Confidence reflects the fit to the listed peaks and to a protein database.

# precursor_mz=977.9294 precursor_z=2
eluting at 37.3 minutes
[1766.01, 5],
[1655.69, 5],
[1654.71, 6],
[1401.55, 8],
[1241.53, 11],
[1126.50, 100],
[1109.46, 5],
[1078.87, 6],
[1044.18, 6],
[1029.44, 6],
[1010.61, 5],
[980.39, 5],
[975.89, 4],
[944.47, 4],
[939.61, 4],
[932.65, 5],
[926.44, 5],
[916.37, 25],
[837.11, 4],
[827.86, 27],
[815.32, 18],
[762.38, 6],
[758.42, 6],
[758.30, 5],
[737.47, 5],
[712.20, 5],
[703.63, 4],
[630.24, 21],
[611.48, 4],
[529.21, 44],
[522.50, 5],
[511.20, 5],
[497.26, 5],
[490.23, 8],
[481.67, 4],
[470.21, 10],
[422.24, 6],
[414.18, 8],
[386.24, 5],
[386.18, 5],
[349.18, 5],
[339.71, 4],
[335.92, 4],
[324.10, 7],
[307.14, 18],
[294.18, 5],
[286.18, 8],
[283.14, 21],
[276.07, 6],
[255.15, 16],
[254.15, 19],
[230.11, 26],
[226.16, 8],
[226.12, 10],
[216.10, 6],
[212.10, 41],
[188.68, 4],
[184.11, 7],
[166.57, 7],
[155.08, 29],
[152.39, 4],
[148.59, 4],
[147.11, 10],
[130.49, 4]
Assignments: y1 = 147.11, y2 = 307.14, y3 = 470.21, y4 = 630.24, y5 = 758.30, y6 = 815.32, y7 = 916.37, y8 = 1029.44, y9 = 1126.50, y10 = 1241.53, y11 = 1401.55, y14 = 1654.71, y14^2 = 827.86, b3 = 230.11, b3-H2O = 212.10, b4-H2O = 283.14, PG internal = 155.08, APG internal = 226.12, PGV internal = 254.15, C(+57.02)D internal = 276.07, C(+57.02)Y internal = 324.10, PGVC(+57.02) internal = 414.18, PGVC(+57.02)D internal = 529.21
Potential peptides:
#1 AGTAPGVC(+57.02)DPLTGQC(+57.02)YC(+57.02)K | confident
Mass error: +3.0 ppm | Matched intensity: 68% | Source protein: Laminin subunit alpha-5 (LAMA5, O15230) | Species: Homo sapiens | Measured neutral mass: 1953.844 Da | Order taken from the database: A1-T3, P5-V7

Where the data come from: The sample was prepared from Homo sapiens. Sample details: clinical group: histologically normal; time: adult; material: kidney; extract: basic reversed-phase peptide fractionation; method: basic reversed-phase fractionation, LTQ Orbitrap Velos; fraction: 03. Fragmented by HCD.